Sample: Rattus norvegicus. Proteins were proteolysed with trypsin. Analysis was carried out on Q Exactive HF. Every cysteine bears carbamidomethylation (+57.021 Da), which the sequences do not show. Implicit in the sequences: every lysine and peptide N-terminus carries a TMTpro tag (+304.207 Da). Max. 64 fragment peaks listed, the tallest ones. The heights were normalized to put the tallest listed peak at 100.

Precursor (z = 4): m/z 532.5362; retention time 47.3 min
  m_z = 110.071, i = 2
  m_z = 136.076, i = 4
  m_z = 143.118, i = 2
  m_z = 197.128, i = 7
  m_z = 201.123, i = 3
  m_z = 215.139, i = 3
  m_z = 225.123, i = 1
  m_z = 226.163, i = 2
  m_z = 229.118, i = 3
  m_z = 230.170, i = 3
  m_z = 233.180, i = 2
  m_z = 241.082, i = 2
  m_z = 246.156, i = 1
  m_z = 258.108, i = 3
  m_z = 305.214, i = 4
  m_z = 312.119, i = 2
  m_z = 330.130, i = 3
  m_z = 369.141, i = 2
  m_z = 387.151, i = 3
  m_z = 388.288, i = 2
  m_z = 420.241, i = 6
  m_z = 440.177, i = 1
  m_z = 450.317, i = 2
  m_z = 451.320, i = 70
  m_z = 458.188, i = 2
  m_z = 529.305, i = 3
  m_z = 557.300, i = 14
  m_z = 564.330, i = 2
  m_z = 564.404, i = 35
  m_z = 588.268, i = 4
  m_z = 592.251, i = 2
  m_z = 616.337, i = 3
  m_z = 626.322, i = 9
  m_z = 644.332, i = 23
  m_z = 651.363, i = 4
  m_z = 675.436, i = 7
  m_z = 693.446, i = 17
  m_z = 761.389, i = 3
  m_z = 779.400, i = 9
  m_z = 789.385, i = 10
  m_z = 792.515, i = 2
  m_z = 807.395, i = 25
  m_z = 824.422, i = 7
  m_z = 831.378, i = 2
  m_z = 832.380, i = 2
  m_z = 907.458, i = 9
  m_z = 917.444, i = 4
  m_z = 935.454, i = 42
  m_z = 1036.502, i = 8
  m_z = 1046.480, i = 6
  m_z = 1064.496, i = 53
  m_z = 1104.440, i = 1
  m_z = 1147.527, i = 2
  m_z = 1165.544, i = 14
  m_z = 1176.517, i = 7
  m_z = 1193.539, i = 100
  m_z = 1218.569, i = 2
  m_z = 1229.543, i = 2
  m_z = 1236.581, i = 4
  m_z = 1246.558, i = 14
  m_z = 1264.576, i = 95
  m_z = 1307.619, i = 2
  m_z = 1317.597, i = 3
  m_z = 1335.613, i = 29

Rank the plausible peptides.
DHSYQEEAAVELK (99%)

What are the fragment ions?
1193.539 [b7] | 1264.576 [b8] | 451.320 [y1] | 1064.496 [b6] | 935.454 [b5] | 564.404 [y2] | 1335.613 [b9] | 807.395 [b4] | 644.332 [b3] | 693.446 [y3] | 1165.544 [a7] | 1246.558 [b8-H2O] | 557.300 [b2] | 789.385 [b4-H2O] | 779.400 [a4] | 907.458 [a5] | 626.322 [b3-H2O] | 1036.502 [a6] | 675.436 [y3-H2O] | 1176.517 [b7-NH3] | 1046.480 [b6-H2O] | 420.241 [b1] | 588.268 [b7-H2O^2] | 136.076 [immonium Y] | 1236.581 [a8] | 305.214 [tag ion] | 917.444 [b5-H2O] | 1317.597 [b9-H2O] | 616.337 [a3] | 229.118 [internal-VE] | 330.130 [internal-EEA] | 387.151 [internal-QEE] | 529.305 [a2] | 201.123 [internal-VE-CO] | 258.108 [internal-QE] | 312.119 [internal-EEA-H2O] | 1307.619 [a9] | 458.188 [internal-QEEA] | 792.515 [y4] | 226.163 [y1^2] | 110.071 [immonium H] | 369.141 [internal-QEE-H2O]

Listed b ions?
b1, b2, b3, b4, b5, b6, b7, b8 and b9.

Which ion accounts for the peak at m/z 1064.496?
Peak m/z 1064.496 -> b6: the first 6 residues (DHSYQE), charge 1+.